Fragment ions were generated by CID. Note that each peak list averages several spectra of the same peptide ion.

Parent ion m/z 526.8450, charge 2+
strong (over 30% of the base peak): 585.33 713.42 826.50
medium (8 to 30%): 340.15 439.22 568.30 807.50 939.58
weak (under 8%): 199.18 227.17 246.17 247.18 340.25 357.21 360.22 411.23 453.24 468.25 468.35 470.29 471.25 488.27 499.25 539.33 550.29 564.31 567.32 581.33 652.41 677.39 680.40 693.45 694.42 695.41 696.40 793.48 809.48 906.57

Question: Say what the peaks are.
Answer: {"a2": 199.18, "b2": 227.17, "PQN internal": 340.15, "b3": 340.25, "y6²⁺": 357.21, "y3": 360.22, "PQNV internal": 439.22, "KPQN internal": 468.25, "b4": 468.35, "y8²⁺": 470.29, "y4-NH3": 471.25, "y4": 488.27, "y5-NH3": 568.30, "y5": 585.33, "b6": 693.45, "y6-NH3": 696.40, "y6": 713.42, "b7": 807.50, "y7-NH3": 809.48, "y7": 826.50, "b8": 906.57, "y8": 939.58}

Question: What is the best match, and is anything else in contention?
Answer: LLLKPQNVK
How sure: 99%
Next best: n/a